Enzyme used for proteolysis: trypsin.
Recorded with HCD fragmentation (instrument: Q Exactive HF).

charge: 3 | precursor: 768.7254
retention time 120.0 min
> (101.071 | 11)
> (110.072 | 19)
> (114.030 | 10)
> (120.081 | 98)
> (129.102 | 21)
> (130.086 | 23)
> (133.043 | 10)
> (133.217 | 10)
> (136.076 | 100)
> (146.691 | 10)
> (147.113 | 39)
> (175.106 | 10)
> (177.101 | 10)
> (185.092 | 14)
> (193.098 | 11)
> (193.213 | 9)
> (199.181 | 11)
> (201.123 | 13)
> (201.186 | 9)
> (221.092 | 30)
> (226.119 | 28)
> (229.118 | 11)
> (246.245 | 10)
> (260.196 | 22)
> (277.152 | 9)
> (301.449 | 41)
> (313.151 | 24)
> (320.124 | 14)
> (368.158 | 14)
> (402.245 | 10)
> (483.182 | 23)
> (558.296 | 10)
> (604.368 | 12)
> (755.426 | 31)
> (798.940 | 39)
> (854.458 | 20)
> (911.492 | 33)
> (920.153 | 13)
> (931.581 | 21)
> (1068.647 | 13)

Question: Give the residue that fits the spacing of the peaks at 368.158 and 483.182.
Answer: The gap comes to 115.024. The residue that fits is aspartate (D), residue mass 115.027.

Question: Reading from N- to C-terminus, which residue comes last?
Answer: K, that is, lysine.

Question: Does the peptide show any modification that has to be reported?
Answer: Yes. On the peptide: carbamidomethylation on C10.

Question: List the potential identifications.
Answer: YGFDPQSPLC[+57.0215]AHTILSGTVIK (secure)

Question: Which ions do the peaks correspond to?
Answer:
147.11 → y1 +K
260.20 → y2 +I
604.37 → y6
931.58 → y9 +TIL
1068.65 → y10 +H
755.43 → y14++
798.94 → y15++ +S
911.49 → y17++ +PQ
221.09 → b2 +YG
368.16 → b3 +F
483.18 → b4 +D
129.10 → y1-H2O
130.09 → y1-NH3
854.46 → y16-NH3++
193.10 → a2
185.09 → int(SP)
201.12 → int(LS)
226.12 → int(PQ)
313.15 → int(PQS)
320.12 → int(GFD)
101.07 → Imm-Q
110.07 → Imm-H
120.08 → Imm-F
133.04 → Imm-C(cam)
136.08 → Imm-Y

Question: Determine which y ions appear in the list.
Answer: y1, y2, y6, y9, y10, y14, y15 and y17.

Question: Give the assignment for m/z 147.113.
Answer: m/z 147.113 is labelled y1, which refers to the last residue (K), charge 1+.

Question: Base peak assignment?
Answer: The ion at m/z 136.076 is Imm-Y, corresponding to the immonium ion of tyrosine.

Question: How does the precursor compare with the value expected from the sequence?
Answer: Using the theoretical m/z of 768.7279, one obtains an error of -3.3 ppm.